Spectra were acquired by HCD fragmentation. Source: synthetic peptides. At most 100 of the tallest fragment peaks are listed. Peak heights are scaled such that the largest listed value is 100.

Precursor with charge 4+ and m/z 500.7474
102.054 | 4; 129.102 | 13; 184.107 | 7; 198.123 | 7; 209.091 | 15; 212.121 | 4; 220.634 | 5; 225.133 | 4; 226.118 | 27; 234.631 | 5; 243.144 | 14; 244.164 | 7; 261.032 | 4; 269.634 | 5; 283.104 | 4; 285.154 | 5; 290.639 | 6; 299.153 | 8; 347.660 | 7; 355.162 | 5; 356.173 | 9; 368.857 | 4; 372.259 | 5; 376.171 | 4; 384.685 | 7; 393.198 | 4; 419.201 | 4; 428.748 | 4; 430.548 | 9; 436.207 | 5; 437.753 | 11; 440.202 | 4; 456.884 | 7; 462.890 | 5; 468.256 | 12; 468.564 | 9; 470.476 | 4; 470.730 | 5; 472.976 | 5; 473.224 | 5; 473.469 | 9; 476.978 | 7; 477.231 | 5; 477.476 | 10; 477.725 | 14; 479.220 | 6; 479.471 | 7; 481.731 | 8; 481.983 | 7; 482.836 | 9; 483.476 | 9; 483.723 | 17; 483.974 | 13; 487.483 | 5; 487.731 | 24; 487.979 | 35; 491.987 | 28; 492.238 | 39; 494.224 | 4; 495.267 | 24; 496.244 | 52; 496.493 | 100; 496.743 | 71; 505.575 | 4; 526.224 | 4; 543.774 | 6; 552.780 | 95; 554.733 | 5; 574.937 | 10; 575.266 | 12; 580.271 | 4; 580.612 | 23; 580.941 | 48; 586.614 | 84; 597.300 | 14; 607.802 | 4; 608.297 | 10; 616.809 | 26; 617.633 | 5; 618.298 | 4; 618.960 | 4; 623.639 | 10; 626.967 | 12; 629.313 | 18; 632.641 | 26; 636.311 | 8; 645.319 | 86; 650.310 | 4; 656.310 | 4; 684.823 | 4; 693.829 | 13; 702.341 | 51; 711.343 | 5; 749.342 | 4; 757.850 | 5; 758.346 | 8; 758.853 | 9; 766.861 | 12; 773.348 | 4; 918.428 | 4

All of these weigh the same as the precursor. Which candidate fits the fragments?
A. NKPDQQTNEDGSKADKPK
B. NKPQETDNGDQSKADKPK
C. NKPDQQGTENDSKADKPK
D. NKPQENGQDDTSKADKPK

Option D.

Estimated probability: 0.99
Annotated peaks:
  102.054 immonium E
  129.102 y1-H2O
  225.133 b2-H2O
  226.118 b2-NH3
  234.631 b4++
  243.144 b2
  244.164 y2
  290.639 b5-NH3++
  299.153 b5++
  347.660 b6-NH3++
  355.162 internal-PQE
  356.173 b6++
  368.857 y10+++
  372.259 y3
  376.171 b7-NH3++
  384.685 b7++
  428.748 y8-H2O++
  430.548 y12+++
  437.753 y8++
  440.202 b8-NH3++
  468.256 b4
  468.564 y13+++
  495.267 y9++
  496.244 parent-H2O++++
  496.493 parent-NH3++++
  496.743 parent-NH3++++ isotope
  526.224 internal-PQENG
  543.774 y10-H2O++
  552.780 y10++
  554.733 b10-H2O++
  580.271 b5-NH3
  586.614 y16+++
  597.300 b5
  607.802 y11-H2O++
  608.297 y11-NH3++
  616.809 y11++
  629.313 y17+++
  636.311 y12-H2O++
  645.319 y12++
  693.829 y13-NH3++
  702.341 y13++
  711.343 b6
  757.850 y14-H2O++
  758.346 y14-NH3++
  758.853 y14-NH3++ isotope
  766.861 y14++
  918.428 b17-H2O++